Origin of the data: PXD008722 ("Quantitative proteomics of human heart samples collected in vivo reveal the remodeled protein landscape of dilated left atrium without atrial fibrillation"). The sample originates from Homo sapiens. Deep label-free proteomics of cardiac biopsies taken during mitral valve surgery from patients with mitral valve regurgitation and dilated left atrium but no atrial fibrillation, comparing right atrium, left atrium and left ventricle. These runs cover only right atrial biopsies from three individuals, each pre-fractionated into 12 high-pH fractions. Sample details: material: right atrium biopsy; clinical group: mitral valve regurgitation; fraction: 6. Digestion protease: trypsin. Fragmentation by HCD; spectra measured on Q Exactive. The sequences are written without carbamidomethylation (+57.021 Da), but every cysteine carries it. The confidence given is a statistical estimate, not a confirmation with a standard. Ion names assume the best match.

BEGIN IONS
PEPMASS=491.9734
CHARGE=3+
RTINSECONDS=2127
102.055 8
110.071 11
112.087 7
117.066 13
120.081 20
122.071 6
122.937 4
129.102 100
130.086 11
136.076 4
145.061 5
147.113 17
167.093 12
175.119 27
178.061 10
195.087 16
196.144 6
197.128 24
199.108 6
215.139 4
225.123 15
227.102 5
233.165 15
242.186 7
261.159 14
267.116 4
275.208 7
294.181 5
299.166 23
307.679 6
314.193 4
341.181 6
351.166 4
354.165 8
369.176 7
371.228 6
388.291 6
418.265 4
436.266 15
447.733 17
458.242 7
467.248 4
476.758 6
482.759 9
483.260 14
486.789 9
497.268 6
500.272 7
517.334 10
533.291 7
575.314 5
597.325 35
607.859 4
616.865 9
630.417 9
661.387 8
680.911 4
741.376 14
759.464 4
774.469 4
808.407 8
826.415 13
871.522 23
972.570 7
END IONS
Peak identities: 120.081 (immonium F) | 129.102 (y1-18) | 130.086 (y1-17) | 147.113 (y1) | 242.186 (b2) | 418.265 (y4) | 436.266 (y8^2) | 486.789 (y9^2) | 533.291 (y5) | 607.859 (y11-18^2) | 616.865 (y11^2) | 661.387 (y6) | 680.911 (y12^2) | 774.469 (y7) | 871.522 (y8) | 972.570 (y9)
ID: LKFLTPLKDVTAK
Assignment confidence: 99%
Formula: C70H120N16O18 | Precursor mass error: +1.2 ppm | Bond coverage: 9 of 12 | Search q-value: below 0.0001 | Protein: Titin (TTN, Q8WZ42) | Residues: 12856-12868 | Organism: Homo sapiens